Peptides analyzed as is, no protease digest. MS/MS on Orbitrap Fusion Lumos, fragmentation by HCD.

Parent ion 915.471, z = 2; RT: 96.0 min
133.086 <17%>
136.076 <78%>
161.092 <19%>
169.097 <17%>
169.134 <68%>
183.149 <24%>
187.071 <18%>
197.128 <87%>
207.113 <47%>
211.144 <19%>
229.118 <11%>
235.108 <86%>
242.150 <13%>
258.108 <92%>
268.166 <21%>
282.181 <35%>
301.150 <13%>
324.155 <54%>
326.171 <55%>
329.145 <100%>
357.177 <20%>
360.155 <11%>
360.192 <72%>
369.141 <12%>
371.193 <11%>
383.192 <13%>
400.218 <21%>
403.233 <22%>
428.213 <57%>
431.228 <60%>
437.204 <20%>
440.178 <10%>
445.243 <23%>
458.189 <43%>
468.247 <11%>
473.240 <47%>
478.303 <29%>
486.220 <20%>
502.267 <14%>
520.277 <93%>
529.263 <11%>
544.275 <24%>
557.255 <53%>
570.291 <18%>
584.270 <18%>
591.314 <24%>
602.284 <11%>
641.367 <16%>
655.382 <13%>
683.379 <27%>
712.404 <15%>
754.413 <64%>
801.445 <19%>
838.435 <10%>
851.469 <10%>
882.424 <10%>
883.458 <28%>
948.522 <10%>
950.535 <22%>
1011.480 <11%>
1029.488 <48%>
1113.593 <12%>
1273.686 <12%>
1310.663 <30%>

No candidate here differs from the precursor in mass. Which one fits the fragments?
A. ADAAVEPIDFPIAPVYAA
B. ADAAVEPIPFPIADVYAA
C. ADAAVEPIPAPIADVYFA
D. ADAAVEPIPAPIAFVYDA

Pick A, ADAAVEPIDFPIAPVYAA. Series b and y, matched ions: 15 for A, 8 for B, 6 for C and 6 for D.

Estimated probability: 99%
Fragment annotation: 136.08 is imm(Y), 161.09 is y2, 187.07 is b2, 242.15 is internal AAV, 258.11 is b3, 268.17 is internal APV, 282.18 is internal PIA, 301.15 is a4, 324.16 is y3, 326.17 is internal VEP, 329.15 is b4, 357.18 is internal DAAV, 360.16 is internal DFP, 360.19 is internal PVY, 371.19 is internal AAVE, 400.22 is a5, 428.21 is b5, 431.23 is internal APVY, 473.24 is internal PIDF, 478.30 is internal PIAPV, 520.28 is y5, 529.26 is a6, 557.26 is b6, 570.29 is internal PIDFP, 591.31 is y6, 641.37 is internal PIAPVY, 683.38 is internal PIDFPI, 801.45 is y8, 882.42 is b9, 948.52 is y9, 1011.48 is b10-H2O, 1029.49 is b10, 1273.69 is y12, 1310.66 is b13